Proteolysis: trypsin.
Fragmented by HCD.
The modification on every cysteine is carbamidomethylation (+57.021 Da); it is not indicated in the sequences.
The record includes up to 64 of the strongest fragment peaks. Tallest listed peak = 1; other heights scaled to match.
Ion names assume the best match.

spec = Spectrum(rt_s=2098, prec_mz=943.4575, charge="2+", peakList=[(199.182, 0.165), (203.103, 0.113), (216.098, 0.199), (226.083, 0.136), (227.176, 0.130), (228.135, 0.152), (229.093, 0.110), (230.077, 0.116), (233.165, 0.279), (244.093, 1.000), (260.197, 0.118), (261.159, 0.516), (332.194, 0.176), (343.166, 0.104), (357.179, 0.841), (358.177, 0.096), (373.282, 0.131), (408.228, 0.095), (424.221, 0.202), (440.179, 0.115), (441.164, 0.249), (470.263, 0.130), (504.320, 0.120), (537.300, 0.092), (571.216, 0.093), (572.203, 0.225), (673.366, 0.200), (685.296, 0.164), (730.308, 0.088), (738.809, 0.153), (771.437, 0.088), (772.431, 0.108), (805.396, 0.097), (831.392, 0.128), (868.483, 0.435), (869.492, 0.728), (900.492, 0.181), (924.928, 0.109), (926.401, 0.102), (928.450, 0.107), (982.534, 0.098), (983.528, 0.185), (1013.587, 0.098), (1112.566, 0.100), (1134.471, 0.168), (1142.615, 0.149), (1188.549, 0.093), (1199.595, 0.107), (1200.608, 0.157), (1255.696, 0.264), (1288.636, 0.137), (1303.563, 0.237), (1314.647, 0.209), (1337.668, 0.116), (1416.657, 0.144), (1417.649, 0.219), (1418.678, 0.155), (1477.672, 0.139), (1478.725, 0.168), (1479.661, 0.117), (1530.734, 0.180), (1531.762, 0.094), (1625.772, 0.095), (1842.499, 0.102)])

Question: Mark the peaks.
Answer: b_2 244.09; b_3 357.18; y_2 261.16; y_10 1303.56; y_11 isotope 1417.65; y_3 424.22; a_2 216.10; y_11 1416.66; b_2-H2O 226.08; b_4 470.26; y_7 928.45; b_13 1625.77; y_9 1188.55; y_4 537.30

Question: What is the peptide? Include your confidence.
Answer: NEIIIDEMNNYIYNK (prob. 99%)